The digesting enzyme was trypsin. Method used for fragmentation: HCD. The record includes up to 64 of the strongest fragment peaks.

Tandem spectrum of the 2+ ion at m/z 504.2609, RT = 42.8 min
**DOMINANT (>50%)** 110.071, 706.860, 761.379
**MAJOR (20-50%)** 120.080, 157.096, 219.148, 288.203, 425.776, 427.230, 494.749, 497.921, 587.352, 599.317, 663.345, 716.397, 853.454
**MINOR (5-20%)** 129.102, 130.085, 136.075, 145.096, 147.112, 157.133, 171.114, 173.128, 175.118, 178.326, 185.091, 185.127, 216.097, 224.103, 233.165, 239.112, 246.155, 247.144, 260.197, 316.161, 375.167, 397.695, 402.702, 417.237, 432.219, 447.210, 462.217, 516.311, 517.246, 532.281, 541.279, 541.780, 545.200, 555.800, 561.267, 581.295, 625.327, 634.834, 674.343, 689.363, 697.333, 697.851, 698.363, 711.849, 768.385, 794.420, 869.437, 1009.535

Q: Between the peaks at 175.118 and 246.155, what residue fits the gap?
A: Taking the difference yields 71.037, in agreement with alanine (A), residue mass 71.037.

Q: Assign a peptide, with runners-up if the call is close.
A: FVSLEADAR (99%)

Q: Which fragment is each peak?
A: 120.080: Imm-F, 175.118: y1, 219.148: a2, 246.155: y2, 247.144: b2, 316.161: b3-H2O, 432.219: y4, 561.267: y5, 674.343: y6, 761.379: y7

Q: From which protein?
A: P-loop containing nucleoside triphosphate hydrolase protein (AAT19DRAFT_11721, A0A2S9ZWE1, Rhodotorula toruloides), residues 1079 to 1087; number of other genes with the same peptide: 1.

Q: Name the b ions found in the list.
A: b2.